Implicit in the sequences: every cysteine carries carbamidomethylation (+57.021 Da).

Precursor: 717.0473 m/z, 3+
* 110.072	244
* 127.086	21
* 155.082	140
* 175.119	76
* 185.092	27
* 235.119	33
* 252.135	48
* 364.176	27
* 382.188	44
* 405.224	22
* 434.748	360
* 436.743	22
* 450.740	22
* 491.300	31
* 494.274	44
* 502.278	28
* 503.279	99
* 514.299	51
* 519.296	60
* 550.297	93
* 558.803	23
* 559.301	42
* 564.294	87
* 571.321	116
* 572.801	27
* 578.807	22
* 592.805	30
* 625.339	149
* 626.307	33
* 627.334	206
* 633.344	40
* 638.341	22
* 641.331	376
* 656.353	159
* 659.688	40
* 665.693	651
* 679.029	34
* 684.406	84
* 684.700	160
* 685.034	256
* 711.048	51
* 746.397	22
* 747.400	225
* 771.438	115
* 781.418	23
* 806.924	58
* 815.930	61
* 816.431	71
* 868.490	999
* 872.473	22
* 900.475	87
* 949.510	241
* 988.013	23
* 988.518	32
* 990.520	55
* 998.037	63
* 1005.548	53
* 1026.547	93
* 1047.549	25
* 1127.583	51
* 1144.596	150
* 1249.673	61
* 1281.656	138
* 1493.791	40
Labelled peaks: y1 175.12, y4 514.30, y5 571.32, y6 684.41, y7 771.44, y8 868.49, y8++ 434.75, y9 1005.55, y9++ 503.28, y11 1249.67, y11++ 625.34, y13 1493.79, y13++ 747.40, y14++ 815.93, y15++ 872.47, y17++ 949.51, y17+++ 633.34, y18++ 998.04, y18+++ 665.69, y19++ 1026.55, y19+++ 684.70, b2 155.08, b3 252.14, b6 519.30, b7 656.35, b9 900.48, b9++ 450.74, b11 1144.60, b11++ 572.80, b12 1281.66, b12++ 641.33, b19++ 988.01, y9-NH3 988.52, y9-H2O++ 494.27, y14-H2O++ 806.92, b7-H2O 638.34, a2 127.09, a6 491.30, prec-H2O+++ 711.05, internal-PS 185.09, internal-HP 235.12, internal-HPF 382.19, internal-PGLH 405.22, internal-PPGLH 502.28, internal-PFPFH 626.31, immonium H 110.07, y19+++ M+1 685.03, y14++ M+1 816.43
Possible sequences:
* PGPPGLHPFPFHPSLGPLER (90%)
Modifications: none; Mass error: -3.2 ppm; Share of listed intensity explained: 88%; Bonds covered: 14 of 19; Species: Homo sapiens; Order not fixed by the main ion series: P4-G5, P8-F9, P10-F11, P17-E19

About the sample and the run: organism=Homo sapiens. Experimental condition: strain: U2OS; material: cells; method: Q Exactive HF; fraction: F6. Peptides were fragmented with HCD.